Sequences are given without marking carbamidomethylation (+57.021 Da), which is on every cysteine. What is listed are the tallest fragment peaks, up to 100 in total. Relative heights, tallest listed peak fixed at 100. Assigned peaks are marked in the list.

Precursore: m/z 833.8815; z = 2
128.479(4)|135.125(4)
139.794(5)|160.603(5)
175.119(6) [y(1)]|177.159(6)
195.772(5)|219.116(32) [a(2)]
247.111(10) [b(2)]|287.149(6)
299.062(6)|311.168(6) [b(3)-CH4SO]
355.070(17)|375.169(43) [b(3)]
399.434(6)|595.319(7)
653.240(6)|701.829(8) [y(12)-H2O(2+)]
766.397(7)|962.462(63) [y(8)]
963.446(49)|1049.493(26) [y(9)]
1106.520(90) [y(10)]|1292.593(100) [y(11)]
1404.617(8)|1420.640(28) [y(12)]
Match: M(ox)VQWGSPTEEVTMR (0.90)
Theoretical neutral mass: 1665.7491 Da | Share of listed intensity explained: 74% | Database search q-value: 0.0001 | Protein match: E3 ubiquitin-protein ligase RNF10 (LOC113491708, A0A7E5V8P1) | Location: 251-264 | Observed mass: 1665.748 Da

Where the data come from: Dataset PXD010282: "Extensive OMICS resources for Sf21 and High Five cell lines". The study covers Spodoptera frugiperda and Trichoplusia ni. The sample: strain: High Five; material: cells; extract: tryptic peptides, high pH reversed-phase prefractionated; method: MaxQuant Andromeda peak list, HCD FTMS. Protease: trypsin. Fragment m/z values are singly charged equivalents where a charge could be assigned, and as recorded otherwise.